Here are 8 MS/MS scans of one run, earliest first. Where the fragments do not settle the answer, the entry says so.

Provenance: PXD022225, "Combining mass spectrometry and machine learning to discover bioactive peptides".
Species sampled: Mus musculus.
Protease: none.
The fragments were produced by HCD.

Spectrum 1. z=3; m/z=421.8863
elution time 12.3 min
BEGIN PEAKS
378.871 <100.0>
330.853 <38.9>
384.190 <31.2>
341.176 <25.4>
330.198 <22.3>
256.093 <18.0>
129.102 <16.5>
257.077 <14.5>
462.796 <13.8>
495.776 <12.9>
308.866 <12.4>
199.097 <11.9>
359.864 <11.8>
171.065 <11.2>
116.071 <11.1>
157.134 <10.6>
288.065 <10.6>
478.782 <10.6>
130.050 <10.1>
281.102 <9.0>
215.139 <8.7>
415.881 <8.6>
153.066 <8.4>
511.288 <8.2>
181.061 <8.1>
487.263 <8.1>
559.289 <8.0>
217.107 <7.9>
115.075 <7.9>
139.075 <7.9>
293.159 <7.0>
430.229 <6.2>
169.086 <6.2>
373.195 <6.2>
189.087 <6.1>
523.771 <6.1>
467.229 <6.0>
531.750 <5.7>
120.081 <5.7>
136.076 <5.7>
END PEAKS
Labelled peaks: nothing assigned
Interpretation: unassigned
Observed mass: 1262.637 Da

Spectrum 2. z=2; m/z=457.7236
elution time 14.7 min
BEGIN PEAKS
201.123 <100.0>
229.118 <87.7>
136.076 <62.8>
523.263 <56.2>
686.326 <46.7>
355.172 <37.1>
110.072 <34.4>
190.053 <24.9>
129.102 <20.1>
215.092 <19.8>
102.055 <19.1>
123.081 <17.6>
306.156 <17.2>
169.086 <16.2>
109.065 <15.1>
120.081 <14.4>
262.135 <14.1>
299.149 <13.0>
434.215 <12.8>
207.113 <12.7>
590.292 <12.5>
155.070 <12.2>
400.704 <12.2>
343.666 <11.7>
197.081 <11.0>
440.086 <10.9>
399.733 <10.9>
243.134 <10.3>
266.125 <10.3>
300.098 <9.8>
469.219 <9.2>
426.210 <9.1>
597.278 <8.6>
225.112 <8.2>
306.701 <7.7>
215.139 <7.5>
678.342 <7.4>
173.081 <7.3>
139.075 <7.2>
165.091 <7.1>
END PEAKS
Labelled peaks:
201.123: a2
229.118: b2
136.076: immonium Y
523.263: y5
686.326: y6
355.172: y3
110.072: immonium H
102.055: immonium E
306.156: int. PAH
262.135: y5++
434.215: int. PAHQ
343.666: y6++
266.125: int. HQ
469.219: int. YPAH
426.210: y4
Interpretation: VEYPAHQA [fairly confident]
Source protein: Neuroendocrine protein 7B2 (Scg5, P12961) | Observed mass: 913.433 Da | Residues whose order the peaks leave open: V1-E2, H6-A8

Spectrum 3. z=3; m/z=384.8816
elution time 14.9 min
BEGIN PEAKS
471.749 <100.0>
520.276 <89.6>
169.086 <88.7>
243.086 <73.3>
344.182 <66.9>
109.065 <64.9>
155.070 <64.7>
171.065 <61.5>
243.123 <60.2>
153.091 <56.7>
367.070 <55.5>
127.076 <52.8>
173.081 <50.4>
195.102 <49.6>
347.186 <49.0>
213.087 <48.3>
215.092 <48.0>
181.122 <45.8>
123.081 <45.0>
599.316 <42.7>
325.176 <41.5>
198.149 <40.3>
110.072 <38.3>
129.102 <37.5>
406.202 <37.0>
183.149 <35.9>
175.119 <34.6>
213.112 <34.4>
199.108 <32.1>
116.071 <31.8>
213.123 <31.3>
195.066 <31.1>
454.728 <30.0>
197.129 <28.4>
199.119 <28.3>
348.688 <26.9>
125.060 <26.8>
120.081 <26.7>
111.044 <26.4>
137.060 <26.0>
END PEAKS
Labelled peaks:
347.186: y3
183.149: a2
Interpretation: IPPGGSSPLQSL [doubtful]
Observed mass: 1151.623 Da

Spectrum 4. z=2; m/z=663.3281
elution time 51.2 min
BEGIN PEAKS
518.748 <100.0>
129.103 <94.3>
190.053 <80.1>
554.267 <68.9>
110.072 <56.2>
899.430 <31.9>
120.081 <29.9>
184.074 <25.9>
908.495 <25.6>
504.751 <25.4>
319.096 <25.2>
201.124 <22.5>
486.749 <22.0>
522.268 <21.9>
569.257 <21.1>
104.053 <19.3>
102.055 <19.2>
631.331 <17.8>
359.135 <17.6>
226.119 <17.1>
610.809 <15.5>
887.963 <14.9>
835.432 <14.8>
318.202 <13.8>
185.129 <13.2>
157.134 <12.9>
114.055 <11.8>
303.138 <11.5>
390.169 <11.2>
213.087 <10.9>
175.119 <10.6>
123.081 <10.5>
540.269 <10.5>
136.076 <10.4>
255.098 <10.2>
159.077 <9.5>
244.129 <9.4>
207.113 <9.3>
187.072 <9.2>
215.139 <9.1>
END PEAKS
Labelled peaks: nothing assigned
Interpretation: no confident match
Observed mass: 1324.642 Da

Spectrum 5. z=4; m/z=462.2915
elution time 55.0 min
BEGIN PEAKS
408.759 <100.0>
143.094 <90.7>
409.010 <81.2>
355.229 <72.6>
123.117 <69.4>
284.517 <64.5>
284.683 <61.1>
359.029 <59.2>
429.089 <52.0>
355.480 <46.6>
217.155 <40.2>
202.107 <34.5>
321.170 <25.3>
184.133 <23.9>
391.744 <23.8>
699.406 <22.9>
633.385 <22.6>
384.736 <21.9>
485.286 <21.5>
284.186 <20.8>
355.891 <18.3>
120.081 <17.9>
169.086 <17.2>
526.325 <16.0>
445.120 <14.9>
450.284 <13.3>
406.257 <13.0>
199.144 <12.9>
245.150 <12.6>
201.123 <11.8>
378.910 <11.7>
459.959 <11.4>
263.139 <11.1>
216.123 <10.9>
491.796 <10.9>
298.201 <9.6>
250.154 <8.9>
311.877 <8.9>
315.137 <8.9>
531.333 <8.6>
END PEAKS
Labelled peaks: nothing assigned
Interpretation: no reliable match
Observed mass: 1845.137 Da

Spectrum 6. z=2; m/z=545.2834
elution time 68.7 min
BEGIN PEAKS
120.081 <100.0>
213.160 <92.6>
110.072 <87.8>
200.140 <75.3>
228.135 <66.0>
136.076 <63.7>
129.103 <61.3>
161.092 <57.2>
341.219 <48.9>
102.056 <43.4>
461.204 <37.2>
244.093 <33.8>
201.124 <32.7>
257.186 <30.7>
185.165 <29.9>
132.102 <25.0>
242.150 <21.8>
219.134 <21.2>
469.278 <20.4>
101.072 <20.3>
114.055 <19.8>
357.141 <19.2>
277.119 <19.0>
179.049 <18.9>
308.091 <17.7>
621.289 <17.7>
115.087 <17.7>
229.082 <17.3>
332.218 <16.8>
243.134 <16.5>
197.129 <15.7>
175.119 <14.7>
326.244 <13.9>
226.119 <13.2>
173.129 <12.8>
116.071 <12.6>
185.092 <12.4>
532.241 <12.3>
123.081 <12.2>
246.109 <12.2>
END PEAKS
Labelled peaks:
120.081: immonium F
200.140: a2
228.135: b2
161.092: y2
341.219: b3
102.056: immonium E
461.204: int. PSFE
469.278: b4
101.072: immonium Q
621.289: y6
532.241: int. PSFEA
Interpretation: NLLQPSFEAA [leaning]
Observed mass: 1088.552 Da

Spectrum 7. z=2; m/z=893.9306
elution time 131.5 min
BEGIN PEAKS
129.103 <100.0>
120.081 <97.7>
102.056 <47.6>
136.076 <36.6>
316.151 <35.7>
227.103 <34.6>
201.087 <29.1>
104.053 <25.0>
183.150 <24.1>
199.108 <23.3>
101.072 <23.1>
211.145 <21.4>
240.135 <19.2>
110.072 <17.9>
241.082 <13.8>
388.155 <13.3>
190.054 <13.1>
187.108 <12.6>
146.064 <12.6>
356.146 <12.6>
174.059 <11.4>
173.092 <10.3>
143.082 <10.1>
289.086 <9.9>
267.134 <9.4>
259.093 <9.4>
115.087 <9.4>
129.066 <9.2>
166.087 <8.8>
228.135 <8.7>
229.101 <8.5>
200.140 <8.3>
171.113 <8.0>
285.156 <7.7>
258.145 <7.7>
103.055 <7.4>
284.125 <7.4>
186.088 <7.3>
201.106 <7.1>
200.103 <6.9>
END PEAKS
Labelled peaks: nothing assigned
Interpretation: unknown
Observed mass: 1785.847 Da

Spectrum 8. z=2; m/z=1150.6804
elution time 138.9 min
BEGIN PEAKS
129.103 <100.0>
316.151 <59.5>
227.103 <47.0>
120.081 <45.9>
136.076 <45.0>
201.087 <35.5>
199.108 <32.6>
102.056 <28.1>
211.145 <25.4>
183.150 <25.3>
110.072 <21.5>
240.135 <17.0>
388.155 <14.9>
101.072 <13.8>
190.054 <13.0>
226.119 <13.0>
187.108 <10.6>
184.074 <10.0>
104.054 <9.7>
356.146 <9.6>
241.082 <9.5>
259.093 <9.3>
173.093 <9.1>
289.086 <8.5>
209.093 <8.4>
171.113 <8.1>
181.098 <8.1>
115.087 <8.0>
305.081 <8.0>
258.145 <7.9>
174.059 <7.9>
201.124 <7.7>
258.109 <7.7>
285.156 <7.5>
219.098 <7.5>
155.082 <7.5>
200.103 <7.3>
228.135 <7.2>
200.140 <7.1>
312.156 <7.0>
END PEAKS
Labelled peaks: nothing assigned
Interpretation: no peptide assigned
Observed mass: 2299.346 Da